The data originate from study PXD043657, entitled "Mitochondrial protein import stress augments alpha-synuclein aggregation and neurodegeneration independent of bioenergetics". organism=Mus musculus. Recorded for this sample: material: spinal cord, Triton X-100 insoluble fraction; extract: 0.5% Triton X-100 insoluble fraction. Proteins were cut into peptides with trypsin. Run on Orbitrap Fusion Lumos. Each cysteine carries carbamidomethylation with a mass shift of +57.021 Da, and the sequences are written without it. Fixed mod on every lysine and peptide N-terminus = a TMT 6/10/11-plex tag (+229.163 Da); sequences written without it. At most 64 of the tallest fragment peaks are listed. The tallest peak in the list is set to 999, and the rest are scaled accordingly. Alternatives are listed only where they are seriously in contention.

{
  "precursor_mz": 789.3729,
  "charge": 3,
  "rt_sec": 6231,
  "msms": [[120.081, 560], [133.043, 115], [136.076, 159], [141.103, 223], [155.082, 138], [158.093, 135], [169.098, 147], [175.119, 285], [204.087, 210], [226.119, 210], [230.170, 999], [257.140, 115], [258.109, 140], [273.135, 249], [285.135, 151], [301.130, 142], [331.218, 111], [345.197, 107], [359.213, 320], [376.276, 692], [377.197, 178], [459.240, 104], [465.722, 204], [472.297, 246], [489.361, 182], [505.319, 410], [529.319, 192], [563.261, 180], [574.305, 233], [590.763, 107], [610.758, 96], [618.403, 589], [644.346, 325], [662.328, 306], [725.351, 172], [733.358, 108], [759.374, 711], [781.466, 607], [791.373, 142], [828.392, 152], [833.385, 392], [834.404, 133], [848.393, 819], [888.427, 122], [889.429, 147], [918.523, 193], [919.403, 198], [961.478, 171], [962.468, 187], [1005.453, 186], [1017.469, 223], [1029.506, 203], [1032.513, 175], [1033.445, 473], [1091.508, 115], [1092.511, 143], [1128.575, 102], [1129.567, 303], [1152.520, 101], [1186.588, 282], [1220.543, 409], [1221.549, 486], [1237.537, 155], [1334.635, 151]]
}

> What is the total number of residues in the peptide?
Its length is 20 residues.

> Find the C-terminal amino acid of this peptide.
R, that is, arginine.

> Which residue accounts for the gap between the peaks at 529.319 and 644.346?
The difference is 115.027, which corresponds to aspartate (D), residue mass 115.027.

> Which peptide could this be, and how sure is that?
1) ELGDDCNFGPALGEVGEAMR, 0.99

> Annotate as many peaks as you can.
{"imm F": 120.081, "imm C(cam)": 133.043, "y1-NH3": 158.093, "y1": 175.119, "internal GPA": 226.119, "tag ion": 230.170, "internal GEA": 258.109, "a1": 331.218, "b1": 359.213, "y3": 377.197, "b2": 472.297, "b3": 529.319, "y5": 563.261, "b4": 644.346, "y6": 662.328, "b5": 759.374, "y7": 791.373, "y8": 848.393, "b6": 919.403, "y9": 961.478, "a7": 1005.453, "y10": 1032.513, "b7": 1033.445, "y11": 1129.567, "y12": 1186.588, "b9": 1237.537}

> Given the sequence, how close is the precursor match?
Error in ppm: +3.7 (calculated m/z 789.3700).

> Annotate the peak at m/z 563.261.
The signal at m/z 563.261 corresponds to y5, namely the last 5 residues (GEAMR), charge 1+.